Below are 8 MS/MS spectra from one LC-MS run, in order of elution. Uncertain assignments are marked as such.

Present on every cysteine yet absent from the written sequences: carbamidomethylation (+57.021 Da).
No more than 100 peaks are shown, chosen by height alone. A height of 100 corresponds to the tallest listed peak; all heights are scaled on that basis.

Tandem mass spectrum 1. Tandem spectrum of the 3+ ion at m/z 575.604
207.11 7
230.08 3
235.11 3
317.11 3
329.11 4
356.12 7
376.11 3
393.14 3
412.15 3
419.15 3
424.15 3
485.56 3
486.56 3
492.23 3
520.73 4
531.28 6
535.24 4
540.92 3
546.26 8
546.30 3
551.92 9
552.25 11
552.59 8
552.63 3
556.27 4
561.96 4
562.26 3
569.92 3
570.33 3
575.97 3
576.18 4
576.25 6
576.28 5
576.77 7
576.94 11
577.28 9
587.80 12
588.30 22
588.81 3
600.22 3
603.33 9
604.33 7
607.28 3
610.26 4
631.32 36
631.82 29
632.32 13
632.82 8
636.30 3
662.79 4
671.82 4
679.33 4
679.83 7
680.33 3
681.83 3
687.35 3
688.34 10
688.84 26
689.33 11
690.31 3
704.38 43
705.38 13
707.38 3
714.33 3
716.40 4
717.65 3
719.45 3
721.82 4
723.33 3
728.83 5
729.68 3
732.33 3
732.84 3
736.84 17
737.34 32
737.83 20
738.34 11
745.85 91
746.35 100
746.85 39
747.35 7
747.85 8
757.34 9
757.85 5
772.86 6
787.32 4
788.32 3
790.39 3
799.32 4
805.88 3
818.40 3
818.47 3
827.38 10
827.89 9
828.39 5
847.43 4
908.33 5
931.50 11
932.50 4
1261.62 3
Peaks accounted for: 603.33 y4; 704.38 y5 +T; 931.50 y7 +NI; 587.80 y10^2 +GGE; 1261.62 y11 +S; 631.32 y11^2; 688.84 y12^2 +N[Deamidated]; 745.85 y13^2 +N; 827.38 y14^2 +Y; 551.92 y14^3; 235.11 b2 +AY; 908.33 b9; 687.35 y5-NH3; 679.83 y12-H2O^2; 736.84 y13-H2O^2; 737.34 y13-NH3^2; 207.11 a2; 569.92 p-NH3^3; 393.14 int. YNN[Deamidated]; 552.25 y14^3+i; 552.59 y14^3+2i; 604.33 y4+i; 631.82 y11^2+i; 632.32 y11^2+2i; 632.82 y11^2+3i; 680.33 y12-H2O^2+i; 705.38 y5+i; 746.35 y13^2+i; 746.85 y13^2+2i; 747.35 y13^2+3i; 827.89 y14^2+i; 828.39 y14^2+2i; 932.50 y7+i
Sequence: AYNN[Deamidated]SGGENITWNRK [medium, 65%]; AYN[Deamidated]NSGGENITWNRK [very low, 35%]

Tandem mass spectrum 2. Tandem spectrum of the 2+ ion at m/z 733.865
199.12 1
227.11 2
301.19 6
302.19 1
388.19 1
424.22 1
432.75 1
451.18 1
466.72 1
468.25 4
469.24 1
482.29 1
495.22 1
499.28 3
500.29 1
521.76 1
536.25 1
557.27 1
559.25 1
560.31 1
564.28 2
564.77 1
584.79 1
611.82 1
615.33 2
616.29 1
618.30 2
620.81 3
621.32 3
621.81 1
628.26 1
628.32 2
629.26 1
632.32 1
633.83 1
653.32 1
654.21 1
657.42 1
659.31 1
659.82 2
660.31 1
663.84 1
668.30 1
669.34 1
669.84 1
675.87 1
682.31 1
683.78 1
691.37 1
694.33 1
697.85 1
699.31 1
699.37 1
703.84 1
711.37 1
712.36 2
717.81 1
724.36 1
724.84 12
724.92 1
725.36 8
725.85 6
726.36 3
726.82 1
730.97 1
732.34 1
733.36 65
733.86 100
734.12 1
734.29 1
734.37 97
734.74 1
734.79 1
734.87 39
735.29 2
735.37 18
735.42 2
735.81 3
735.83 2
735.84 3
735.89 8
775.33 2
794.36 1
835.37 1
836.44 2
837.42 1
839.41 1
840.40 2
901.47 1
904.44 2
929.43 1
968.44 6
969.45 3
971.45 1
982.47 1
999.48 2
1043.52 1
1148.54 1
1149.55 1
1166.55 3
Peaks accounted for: 301.19 y3 +PGK; 499.28 y5 +PT; 628.32 y6 +E; 699.37 y7 +A; 836.44 y8 +H; 999.48 y9 +Y; 564.28 y10^2 +Q; 620.81 y11^2 +L; 227.11 b2 +[Delta:H(2)C(2)]-EA; 468.25 b4 +LQ; 839.41 b7 +YHA; 968.44 b8 +E; 1166.55 b10 +PT; 982.47 y9-NH3; 611.82 y11-H2O^2; 1148.54 b10-H2O; 725.36 p-NH3^2; 733.86 p^2; 302.19 y3+i; 500.29 y5+i; 564.77 y10^2+i; 621.32 y11^2+i; 621.81 y11^2+2i; 734.37 p^2+i; 734.87 p^2+2i; 735.37 p^2+3i; 969.45 b8+i; 1149.55 b10-H2O+i
Sequence: [Delta:H(2)C(2)]-EALQYHAEPTPGK [fairly high, 90%]
Modified residues: an acetaldehyde adduct on the N-terminus
Explained intensity: 64%
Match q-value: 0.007
Order not fixed by the main ion series: E1-A2, P9-T10, P11-K13

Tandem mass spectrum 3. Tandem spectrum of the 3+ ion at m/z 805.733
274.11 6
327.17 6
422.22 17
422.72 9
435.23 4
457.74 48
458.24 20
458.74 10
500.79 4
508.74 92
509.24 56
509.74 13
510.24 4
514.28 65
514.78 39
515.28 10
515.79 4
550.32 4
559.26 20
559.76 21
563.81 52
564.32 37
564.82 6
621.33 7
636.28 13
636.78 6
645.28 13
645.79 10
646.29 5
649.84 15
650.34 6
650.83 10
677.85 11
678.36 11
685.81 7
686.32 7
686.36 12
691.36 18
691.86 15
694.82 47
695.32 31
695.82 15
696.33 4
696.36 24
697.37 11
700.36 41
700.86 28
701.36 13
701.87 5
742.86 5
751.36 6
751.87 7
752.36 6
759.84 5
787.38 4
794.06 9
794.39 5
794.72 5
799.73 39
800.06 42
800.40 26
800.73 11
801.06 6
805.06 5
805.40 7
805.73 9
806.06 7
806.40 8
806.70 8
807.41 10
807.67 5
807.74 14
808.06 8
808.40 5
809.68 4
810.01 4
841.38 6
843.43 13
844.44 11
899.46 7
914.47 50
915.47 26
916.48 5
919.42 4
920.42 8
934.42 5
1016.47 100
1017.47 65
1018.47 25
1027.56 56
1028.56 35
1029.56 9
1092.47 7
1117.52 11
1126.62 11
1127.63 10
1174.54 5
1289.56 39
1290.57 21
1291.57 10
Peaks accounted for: 919.42 y9; 1016.47 y10 +P; 508.74 y10^2; 1117.52 y11 +T; 559.26 y11^2; 1174.54 y12 +G; 1289.56 y13 +N[Deamidated]; 645.28 y13^2; 694.82 y14^2 +V; 751.36 y15^2 +L; 696.36 b7; 843.43 b8 +F; 422.22 b8^2; 914.47 b9 +A; 457.74 b9^2; 1027.56 b10 +L; 514.28 b10^2; 1126.62 b11 +V; 563.81 b11^2; 621.33 b12^2 +N[Deamidated]; 649.84 b13^2 +G; 700.36 b14^2 +T; 636.28 y13-H2O^2; 685.81 y14-H2O^2; 691.36 b14-H2O^2; 799.73 p-H2O^3; 805.73 p^3; 274.11 int. N[Deamidated]GT; 422.72 b8^2+i; 458.24 b9^2+i; 458.74 b9^2+2i; 509.24 y10^2+i; 509.74 y10^2+2i; 510.24 y10^2+3i; 514.78 b10^2+i; 515.28 b10^2+2i; 515.79 b10^2+3i; 559.76 y11^2+i; 564.32 b11^2+i; 564.82 b11^2+2i; 636.78 y13-H2O^2+i; 645.79 y13^2+i; 646.29 y13^2+2i; 686.32 y14-H2O^2+i; 691.86 b14-H2O^2+i; 695.32 y14^2+i; 695.82 y14^2+2i; 696.33 y14^2+3i; 697.37 b7+i; 700.86 b14^2+i; 701.36 b14^2+2i; 701.87 b14^2+3i; 800.06 p-H2O^3+i; 800.40 p-H2O^3+2i; 800.73 p-H2O^3+3i; 844.44 b8+i; 915.47 b9+i; 916.48 b9+2i; 1017.47 y10+i; 1018.47 y10+2i; 1028.56 b10+i; 1029.56 b10+2i; 1127.63 b11+i; 1290.57 y13+i; 1291.57 y13+2i
Sequence: KPEAAAQFALVN[Deamidated]GTPGGTSSYGYK [fairly high, 95%]
Modified residues: deamidation on N12
Explained intensity: 86%
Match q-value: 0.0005
Order not fixed by the main ion series: K1-Q7, G16-K24

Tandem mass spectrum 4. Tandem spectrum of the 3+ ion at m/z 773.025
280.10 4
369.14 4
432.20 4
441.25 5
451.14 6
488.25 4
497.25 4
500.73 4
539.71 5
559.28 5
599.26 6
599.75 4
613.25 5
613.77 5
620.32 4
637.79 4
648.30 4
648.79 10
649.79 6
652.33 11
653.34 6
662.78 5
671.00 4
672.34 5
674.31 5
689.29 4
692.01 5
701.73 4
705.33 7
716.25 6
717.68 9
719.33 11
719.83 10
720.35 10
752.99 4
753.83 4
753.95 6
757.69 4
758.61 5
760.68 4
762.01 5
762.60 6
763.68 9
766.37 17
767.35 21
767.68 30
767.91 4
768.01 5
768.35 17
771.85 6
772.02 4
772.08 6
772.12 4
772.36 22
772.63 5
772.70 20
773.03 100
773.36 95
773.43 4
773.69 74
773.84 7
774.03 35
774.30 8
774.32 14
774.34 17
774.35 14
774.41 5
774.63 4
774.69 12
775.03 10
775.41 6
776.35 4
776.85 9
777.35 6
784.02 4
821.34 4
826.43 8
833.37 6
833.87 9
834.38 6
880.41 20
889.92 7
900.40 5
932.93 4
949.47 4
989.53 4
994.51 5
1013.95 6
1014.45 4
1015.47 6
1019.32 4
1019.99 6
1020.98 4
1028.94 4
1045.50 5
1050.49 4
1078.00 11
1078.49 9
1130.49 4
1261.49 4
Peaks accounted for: 652.33 y6; 766.37 y7 +N; 880.41 y8 +N; 497.25 y9^2 +L; 620.32 y11^2 +FV; 1019.99 y19^2; 451.14 b4; 539.71 b10^2; 613.25 b11^2 +F; 662.78 b12^2 +V; 719.33 b13^2 +L; 776.35 b14^2 +N; 833.37 b15^2 +N; 1013.95 b18^2 +PTY; 432.20 y8-NH3^2; 488.25 y9-H2O^2; 767.35 p-NH3^3; 559.28 int. PKADF; 653.34 y6+i; 719.83 b13^2+i; 767.68 p-NH3^3+i; 833.87 b15^2+i; 834.38 b15^2+2i
Sequence: YN[Deamidated]GDDTPKADFVLNNPTYSGK [medium, 65%]

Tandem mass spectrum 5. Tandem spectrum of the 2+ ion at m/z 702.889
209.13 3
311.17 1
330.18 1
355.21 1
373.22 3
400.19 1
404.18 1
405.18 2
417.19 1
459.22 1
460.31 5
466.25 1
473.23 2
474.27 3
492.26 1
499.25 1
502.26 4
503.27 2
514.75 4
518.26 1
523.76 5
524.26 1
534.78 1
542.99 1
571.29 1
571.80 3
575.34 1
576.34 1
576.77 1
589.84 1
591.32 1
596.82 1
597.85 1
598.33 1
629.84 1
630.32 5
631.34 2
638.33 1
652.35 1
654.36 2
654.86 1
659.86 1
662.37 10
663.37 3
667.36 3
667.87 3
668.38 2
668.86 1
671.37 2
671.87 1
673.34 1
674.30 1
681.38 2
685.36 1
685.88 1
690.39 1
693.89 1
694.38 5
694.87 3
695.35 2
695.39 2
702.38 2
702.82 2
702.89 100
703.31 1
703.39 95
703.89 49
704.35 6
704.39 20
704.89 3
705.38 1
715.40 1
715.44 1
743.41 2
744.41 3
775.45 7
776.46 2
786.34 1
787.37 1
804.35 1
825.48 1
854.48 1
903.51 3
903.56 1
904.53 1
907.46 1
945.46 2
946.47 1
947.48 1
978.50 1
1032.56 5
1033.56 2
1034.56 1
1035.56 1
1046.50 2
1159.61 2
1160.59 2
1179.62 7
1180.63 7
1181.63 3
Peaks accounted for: 460.31 y4; 575.34 y5 +D; 662.37 y6 +S; 775.45 y7 +L; 903.51 y8 +Q; 1032.56 y9 +E; 1179.62 y10 +F; 654.36 y11^2 +K; 373.22 b3 +[Delta:H(2)C(2)]-AKF; 502.26 b4 +E; 630.32 b5 +Q; 743.41 b6 +L; 945.46 b8 +SD; 473.23 b8^2; 1046.50 b9 +T; 523.76 b9^2; 1159.61 b10 +L; 629.84 b11^2 +V; 209.13 b2-NH3; 355.21 b3-H2O; 514.75 b9-H2O^2; 571.29 b10-H2O^2; 571.80 b10-NH3^2; 474.27 a4; 693.89 p-H2O^2; 694.38 p-NH3^2; 702.89 p^2; 405.18 int. FEQ; 417.19 int. LSDT; 518.26 int. FEQL; 524.26 b9^2+i; 654.86 y11^2+i; 663.37 y6+i; 703.39 p^2+i; 703.89 p^2+2i; 704.39 p^2+3i; 776.46 y7+i; 946.47 b8+i; 947.48 b8+2i; 1033.56 y9+i; 1034.56 y9+2i; 1035.56 y9+3i; 1180.63 y10+i; 1181.63 y10+2i
Sequence: [Delta:H(2)C(2)]-AKFEQLSDTLVK [fairly high, 85%]
Modified residues: an acetaldehyde adduct on the N-terminus
Explained intensity: 82%
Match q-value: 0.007
Order not fixed by the main ion series: none

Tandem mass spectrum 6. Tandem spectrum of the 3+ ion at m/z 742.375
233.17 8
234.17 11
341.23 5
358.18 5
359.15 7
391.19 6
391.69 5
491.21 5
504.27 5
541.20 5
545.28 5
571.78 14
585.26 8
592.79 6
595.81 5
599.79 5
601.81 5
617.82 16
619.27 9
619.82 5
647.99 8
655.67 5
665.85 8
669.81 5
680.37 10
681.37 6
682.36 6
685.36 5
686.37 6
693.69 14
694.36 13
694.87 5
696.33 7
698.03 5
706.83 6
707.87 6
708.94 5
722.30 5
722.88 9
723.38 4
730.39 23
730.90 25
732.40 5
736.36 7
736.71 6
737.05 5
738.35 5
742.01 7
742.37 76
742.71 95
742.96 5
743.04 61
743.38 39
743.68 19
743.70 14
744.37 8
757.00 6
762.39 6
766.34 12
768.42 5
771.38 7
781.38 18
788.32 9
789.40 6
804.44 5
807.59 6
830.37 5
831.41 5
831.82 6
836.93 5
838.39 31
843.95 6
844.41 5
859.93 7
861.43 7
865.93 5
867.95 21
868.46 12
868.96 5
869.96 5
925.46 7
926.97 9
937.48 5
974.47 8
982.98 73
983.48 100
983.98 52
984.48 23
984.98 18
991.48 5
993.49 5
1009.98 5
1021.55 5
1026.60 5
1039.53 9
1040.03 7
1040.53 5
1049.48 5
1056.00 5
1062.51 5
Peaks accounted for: 781.38 y7; 391.19 y7^2; 838.39 y8 +G; 937.48 y9 +V; 617.82 y12^2 +PLS; 730.39 y14^2 +PK; 867.95 y16^2 +QF; 925.46 y17^2 +D; 982.98 y18^2 +N[Deamidated]; 1039.53 y19^2 +L; 491.21 b4; 619.27 b5 +Q; 766.34 b6 +F; 991.48 b8 +PK; 694.36 b12^2; 722.88 b13^2 +G; 836.93 b15^2 +PM; 974.47 b18^2 +AGF; 358.18 b3-H2O; 592.79 b10-NH3^2; 685.36 b12-H2O^2; 762.39 b14-H2O^2; 736.36 p-H2O^3; 742.37 p^3; 391.69 y7^2+i; 694.87 b12^2+i; 723.38 b13^2+i; 730.90 y14^2+i; 742.71 p^3+i; 743.04 p^3+2i; 743.38 p^3+3i; 868.46 y16^2+i; 868.96 y16^2+2i; 983.48 y18^2+i; 983.98 y18^2+2i; 984.48 y18^2+3i; 1040.03 y19^2+i; 1040.53 y19^2+2i
Sequence: FLN[Deamidated]DQFPKPLSVGPMAGFMK [high, 98%]
Modified residues: deamidation on N3
Explained intensity: 66%
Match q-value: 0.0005
Order not fixed by the main ion series: P7-K8, P9-S11, P14-M15, A16-F18, M19-K20

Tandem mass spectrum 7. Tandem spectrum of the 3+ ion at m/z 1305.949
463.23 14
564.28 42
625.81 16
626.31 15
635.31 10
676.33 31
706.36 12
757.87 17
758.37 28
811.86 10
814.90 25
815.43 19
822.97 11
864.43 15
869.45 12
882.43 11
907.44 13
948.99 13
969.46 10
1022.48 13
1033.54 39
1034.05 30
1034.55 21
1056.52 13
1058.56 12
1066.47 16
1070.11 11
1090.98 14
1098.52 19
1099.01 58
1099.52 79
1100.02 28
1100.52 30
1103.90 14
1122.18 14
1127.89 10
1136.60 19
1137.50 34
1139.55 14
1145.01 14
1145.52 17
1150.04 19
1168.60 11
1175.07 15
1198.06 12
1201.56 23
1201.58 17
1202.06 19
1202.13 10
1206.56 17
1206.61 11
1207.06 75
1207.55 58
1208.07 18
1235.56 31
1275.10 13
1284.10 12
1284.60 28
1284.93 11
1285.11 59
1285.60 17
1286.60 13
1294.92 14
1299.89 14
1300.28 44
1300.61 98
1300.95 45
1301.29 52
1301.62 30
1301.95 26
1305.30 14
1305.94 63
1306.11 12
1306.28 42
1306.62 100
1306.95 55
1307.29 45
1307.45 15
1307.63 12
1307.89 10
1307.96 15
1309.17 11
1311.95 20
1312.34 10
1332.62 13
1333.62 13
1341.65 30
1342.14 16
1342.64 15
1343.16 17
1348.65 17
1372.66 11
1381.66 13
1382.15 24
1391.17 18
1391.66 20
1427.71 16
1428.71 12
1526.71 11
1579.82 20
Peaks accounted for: 463.23 y4; 564.28 y5 +T; 635.31 y6 +A; 706.36 y7 +A; 864.43 y9 +SA; 1022.48 y11 +GT; 1137.50 y12 +N[Deamidated]; 625.81 y13^2 +I; 676.33 y14^2 +T; 757.87 y15^2 +Y; 907.44 y17^2 +WI; 1099.01 y21^2; 1206.56 y23^2 +NT; 1284.60 y25^2 +GV; 1526.71 y30^2; 1235.56 b12; 1348.65 b13 +L; 1333.62 y14-H2O; 1198.06 y23-NH3^2; 1332.62 y26-NH3^2; 1381.66 y27-H2O^2; 1382.15 y27-NH3^2; 1207.55 a12; 1300.28 p-NH3^3; 1305.94 p^3; 758.37 y15^2+i; 1099.52 y21^2+i; 1100.02 y21^2+2i; 1100.52 y21^2+3i; 1300.61 p-NH3^3+i; 1300.95 p-NH3^3+2i; 1301.29 p-NH3^3+3i; 1306.28 p^3+i; 1306.62 p^3+2i; 1306.95 p^3+3i
Sequence: YNIATEDGNSAVLGVNTPDGNWIYTIN[Deamidated]GTSAAATQGMK [low, 55%]; YNIATEDGNSAVLGVNTPDGN[Deamidated]WIYTINGTSAAATQGMK [very low, 15%]

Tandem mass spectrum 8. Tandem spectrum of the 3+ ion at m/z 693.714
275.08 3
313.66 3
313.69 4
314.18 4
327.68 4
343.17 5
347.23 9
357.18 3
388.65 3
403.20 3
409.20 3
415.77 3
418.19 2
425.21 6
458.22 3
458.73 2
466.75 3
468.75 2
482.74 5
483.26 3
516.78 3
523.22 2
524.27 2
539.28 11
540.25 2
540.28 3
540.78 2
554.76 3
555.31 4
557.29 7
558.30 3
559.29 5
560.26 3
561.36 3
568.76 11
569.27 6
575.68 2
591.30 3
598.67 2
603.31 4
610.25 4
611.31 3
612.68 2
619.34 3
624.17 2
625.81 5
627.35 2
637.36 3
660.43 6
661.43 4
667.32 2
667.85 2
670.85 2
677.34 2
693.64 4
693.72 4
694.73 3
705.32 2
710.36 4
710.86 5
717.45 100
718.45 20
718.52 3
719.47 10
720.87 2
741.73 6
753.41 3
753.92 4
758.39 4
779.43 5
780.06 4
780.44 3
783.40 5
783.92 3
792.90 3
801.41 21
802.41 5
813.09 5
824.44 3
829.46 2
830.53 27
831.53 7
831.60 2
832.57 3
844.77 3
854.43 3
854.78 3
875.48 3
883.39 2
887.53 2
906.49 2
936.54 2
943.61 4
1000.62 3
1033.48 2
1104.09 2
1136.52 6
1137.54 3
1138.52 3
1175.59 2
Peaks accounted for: 347.23 y3 +SIK; 561.36 y5 +LT; 660.43 y6 +V; 717.45 y7 +G; 830.53 y8 +I; 415.77 y8^2; 943.61 y9 +L; 1000.62 y10 +G; 557.29 b6; 801.41 b8 +PF; 1136.52 b11 +YDG; 753.41 y14-NH3^2; 539.28 b6-H2O; 783.40 b8-H2O; 693.72 p^3; 523.22 int. PFYD; 558.30 b6+i; 661.43 y6+i; 718.45 y7+i; 753.92 y14-NH3^2+i; 831.53 y8+i
Sequence: PVVSSSPFYDGLIGVLTSIK [fairly high, 90%]
Modified residues: none
Explained intensity: 49%
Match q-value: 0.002
Order not fixed by the main ion series: P1-S6, P7-F8, Y9-D10, L16-T17, S18-K20

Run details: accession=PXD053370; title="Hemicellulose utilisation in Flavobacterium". The sample was obtained from Flavobacterium sp. F52. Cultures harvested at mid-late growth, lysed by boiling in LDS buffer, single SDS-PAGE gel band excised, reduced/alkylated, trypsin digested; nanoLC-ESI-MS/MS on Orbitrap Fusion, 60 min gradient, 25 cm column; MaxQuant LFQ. Recorded for this sample: strain: DSM2064 (UW101); material: whole cells; medium: minimal A medium with xyloglucan. The digesting enzyme was trypsin. Which instrument? Orbitrap Fusion.